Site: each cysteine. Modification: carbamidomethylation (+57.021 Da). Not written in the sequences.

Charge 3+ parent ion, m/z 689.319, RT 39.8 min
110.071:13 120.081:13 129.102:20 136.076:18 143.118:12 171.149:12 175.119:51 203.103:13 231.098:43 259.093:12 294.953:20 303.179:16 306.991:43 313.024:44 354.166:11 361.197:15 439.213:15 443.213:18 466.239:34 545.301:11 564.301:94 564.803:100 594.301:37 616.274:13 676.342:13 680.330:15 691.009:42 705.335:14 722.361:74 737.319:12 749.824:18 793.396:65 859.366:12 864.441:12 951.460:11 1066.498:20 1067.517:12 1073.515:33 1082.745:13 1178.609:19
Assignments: y5 = 722.361 | y6 = 793.396 | y1 = 175.119 | a2 = 231.098 | y4 = 594.301 | y3 = 466.239 | y9 = 1066.498 | immonium Y = 136.076 | y2 = 303.179 | y5-NH3 = 705.335 | b2 = 259.093 | y7 = 864.441 | y8 = 951.460 | b3-H2O = 354.166
Ranked matches:
- EELQSGVDAAN[Deamidated]SAAQQYQR (prob. 0.85)
- EELQ[Deamidated]SGVDAANSAAQQYQR (prob. 0.10)
Same sequence; the site is what is uncertain.
Formula: C84H132N26O35
Monoisotopic mass: 2064.9348 Da
Cleavages seen: 10 of 18
Protein match: Ras GTPase-activating-like protein IQGAP1 (IQGAP1, P46940)
Taxon: Homo sapiens
Precursor neutral mass: 2064.935 Da
Order not shown by the fragments: L3-A10

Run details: Biological source: Homo sapiens. Cleavage enzyme: trypsin. Dissociation method: HCD.